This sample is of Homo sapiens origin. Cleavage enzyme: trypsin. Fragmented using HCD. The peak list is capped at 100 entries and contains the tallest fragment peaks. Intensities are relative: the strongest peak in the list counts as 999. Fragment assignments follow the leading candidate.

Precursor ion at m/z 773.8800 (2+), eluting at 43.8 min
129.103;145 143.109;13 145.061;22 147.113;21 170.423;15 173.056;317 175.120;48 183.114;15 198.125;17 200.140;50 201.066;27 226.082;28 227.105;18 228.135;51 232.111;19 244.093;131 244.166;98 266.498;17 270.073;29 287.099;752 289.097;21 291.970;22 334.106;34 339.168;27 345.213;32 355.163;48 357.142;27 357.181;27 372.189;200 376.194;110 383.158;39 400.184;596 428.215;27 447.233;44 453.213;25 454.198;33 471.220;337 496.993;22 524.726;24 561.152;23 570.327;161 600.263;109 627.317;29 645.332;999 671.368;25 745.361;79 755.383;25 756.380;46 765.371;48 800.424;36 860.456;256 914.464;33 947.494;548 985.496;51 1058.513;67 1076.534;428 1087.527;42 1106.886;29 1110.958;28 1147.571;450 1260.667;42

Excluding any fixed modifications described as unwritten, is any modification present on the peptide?
Yes. What should be reported: carbamylation on the N-terminus.

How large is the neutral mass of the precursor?
Multiplying (m/z − 1.00728) by 2 gives a neutral mass of 1545.745 Da.

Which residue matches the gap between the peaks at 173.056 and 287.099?
Difference 114.043, in line with asparagine (N) (residue mass 114.043).

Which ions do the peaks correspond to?
* 175.120 = y1 +R
* 376.194 = y4 +GGS
* 447.233 = y5 +A
* 645.332 = y7 +PT
* 860.456 = y9 +SK
* 947.494 = y10 +S
* 1076.534 = y11 +E
* 1147.571 = y12 +A
* 173.056 = b1 +(+43.01)-E
* 287.099 = b2 +N
* 400.184 = b3 +L
* 471.220 = b4 +A
* 600.263 = b5 +E
* 627.317 = y7-H2O
* 270.073 = b2-NH3
* 383.158 = b3-NH3
* 453.213 = b4-H2O
* 454.198 = b4-NH3
* 145.061 = a1
* 372.189 = a3
* 765.371 = precursor-NH3++
* 200.140 = int. NL-CO
* 228.135 = int. NL
* 428.215 = int. NLAE

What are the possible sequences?
1) (+43.01)-ENLAESSKPTAGGSR [99%]

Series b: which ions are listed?
b1, b2, b3, b4 and b5.

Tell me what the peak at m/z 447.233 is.
The peak at m/z 447.233 is the ion y5, which here means the last 5 residues (AGGSR), charge 1+.

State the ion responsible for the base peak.
The signal at m/z 645.332 is annotated y7: the last 7 residues (PTAGGSR), charge 1+.

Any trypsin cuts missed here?
Missed cleavages: none.